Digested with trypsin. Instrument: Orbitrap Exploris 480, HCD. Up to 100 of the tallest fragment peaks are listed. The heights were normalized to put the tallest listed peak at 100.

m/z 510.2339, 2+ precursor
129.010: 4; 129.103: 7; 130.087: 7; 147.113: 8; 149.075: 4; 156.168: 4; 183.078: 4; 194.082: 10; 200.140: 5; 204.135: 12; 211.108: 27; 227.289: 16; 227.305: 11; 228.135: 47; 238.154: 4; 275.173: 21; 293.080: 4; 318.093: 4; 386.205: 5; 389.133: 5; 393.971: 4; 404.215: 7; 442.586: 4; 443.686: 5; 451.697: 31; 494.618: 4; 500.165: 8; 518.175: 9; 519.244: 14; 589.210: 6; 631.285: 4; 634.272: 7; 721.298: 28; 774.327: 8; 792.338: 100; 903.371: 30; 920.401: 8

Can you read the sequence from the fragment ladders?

At charge 2+, a precursor m/z of 510.2339 gives a neutral mass of 1018.453 Da.

y-ion ladder, read starting at the C-terminus, from H2O plus a proton (19.018):
y1 147.113: +128.095 = K
y2 204.135: +57.022 = G
y3 275.173: +71.038 = A
y4 404.215: +129.042 = E
y5 519.244: +115.029 = D
y6 634.272: +115.028 = D
y7 721.298: +87.026 = S
y8 792.338: +71.040 = A
y9 920.401: +128.063 = Q
Gap from the last y ion to MH+: 99.06 = V

b-ion ladder, read starting at the N-terminus, from a single proton (1.007):
b2 228.135: +227.128 = a gap (could be A + R, or L/I + N, or Q + V, in either order)
b4 386.205: +158.070 = a gap (could be A + S, or G + T, in either order)

VQASDDEAGK is the matched peptide, and its calculated mass is 1018.457 Da.

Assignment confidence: secure
Peaks accounted for: 129.103 -> y_1-H2O, 130.087 -> y_1-NH3, 147.113 -> y_1, 200.140 -> a_2, 204.135 -> y_2, 211.108 -> b_2-NH3, 228.135 -> b_2, 275.173 -> y_3, 318.093 -> int(SDD), 386.205 -> b_4, 389.133 -> int(ASDD), 404.215 -> y_4, 451.697 -> y_9-H2O++, 519.244 -> y_5, 634.272 -> y_6, 721.298 -> y_7, 774.327 -> y_8-H2O, 792.338 -> y_8, 903.371 -> y_9-NH3, 920.401 -> y_9